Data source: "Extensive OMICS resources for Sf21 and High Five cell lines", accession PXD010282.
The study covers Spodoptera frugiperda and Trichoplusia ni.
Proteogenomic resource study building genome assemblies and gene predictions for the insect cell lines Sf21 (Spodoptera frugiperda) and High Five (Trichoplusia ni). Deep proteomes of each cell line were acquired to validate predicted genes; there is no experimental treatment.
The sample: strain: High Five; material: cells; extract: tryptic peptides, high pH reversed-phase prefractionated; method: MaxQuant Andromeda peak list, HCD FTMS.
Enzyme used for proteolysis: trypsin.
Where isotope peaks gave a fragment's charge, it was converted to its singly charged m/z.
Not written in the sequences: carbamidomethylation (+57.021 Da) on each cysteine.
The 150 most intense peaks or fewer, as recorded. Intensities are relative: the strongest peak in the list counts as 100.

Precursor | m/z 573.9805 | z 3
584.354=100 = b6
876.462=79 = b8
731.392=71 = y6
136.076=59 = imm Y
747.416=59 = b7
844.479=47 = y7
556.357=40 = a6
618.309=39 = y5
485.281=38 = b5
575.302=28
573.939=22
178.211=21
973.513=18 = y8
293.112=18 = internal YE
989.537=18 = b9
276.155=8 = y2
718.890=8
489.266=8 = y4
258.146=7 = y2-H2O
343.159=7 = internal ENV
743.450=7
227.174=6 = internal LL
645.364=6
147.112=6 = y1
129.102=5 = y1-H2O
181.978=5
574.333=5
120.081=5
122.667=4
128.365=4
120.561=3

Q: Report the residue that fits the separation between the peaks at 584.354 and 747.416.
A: Gap of 163.062 observed, consistent with residue mass 163.063 for tyrosine (Y).

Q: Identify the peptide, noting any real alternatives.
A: RIASGVYELLENVEK
Probability: 99%

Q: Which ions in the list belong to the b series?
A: b5, b6, b7, b8 and b9.

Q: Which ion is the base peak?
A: At m/z 584.354: b6, corresponding to the first 6 residues (RIASGV), charge 1+.

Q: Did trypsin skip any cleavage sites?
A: The number of missed sites is 1: after R1.

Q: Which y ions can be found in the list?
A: y1, y2, y4, y5, y6, y7 and y8.